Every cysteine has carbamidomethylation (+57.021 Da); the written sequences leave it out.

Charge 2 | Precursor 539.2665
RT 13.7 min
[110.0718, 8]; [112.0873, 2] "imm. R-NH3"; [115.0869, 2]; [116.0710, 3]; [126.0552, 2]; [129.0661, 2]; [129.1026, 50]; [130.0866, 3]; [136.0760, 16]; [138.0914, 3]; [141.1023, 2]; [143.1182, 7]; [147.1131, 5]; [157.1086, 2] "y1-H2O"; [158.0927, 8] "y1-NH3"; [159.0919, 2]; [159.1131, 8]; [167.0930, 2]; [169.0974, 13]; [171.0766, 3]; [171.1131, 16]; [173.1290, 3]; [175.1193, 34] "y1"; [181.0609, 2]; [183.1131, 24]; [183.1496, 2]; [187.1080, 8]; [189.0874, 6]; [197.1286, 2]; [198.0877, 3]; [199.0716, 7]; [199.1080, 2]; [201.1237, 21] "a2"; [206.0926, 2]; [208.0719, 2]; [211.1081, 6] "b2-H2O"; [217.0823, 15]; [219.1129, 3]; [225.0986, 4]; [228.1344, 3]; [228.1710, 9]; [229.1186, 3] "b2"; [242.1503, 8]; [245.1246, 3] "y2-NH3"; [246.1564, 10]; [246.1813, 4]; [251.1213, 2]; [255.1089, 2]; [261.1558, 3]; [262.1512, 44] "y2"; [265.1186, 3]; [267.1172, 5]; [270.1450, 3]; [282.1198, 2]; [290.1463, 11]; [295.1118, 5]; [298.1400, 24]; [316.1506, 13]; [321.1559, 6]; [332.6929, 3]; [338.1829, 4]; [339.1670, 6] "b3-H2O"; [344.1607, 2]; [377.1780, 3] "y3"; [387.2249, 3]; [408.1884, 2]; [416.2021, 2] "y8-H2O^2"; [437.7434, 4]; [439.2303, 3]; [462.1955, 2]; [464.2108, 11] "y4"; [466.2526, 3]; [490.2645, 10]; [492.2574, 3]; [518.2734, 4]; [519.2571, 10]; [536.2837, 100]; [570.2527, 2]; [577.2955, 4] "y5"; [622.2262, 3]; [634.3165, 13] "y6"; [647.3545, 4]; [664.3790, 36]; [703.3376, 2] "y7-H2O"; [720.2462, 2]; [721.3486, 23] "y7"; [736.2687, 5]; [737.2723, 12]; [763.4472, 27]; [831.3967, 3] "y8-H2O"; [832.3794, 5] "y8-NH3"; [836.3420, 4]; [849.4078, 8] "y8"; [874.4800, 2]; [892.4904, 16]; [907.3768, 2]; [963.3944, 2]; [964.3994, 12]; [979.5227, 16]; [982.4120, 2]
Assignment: EVQSGLSDSR
Reliability: secure, 99%
Alternatives: none
PTMs: none | Chemical formula: C42H72N14O19 | Calculated monoisotopic mass: 1076.5098 Da | Mass error: +8.0 ppm | Share of listed intensity explained: 24% | Bonds covered: 8 of 9 | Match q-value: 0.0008 | From protein: Cytoplasmic dynein 2 heavy chain 1 (Dync2h1, Q45VK7) | Precursor neutral mass: 1076.518 Da | Order taken from the database: E1-V2
Further peaks fit a co-eluting peptide: VSEVKPTYR (2+), giving b2 187.1080, b3 316.1506, y2 338.1829, y3 439.2303, y4 536.2837, y5 664.3790, y6 763.4472, y7 892.4904, y8 979.5227

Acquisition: Source organism: Mus musculus. Recorded for this sample: strain: C57BL/6J; material: isolated lung alveolar type 2 cells; genotype: Sftpc I73T knock-in (I73T/CreERT). Digest: trypsin. These are HCD spectra acquired on Q Exactive HF.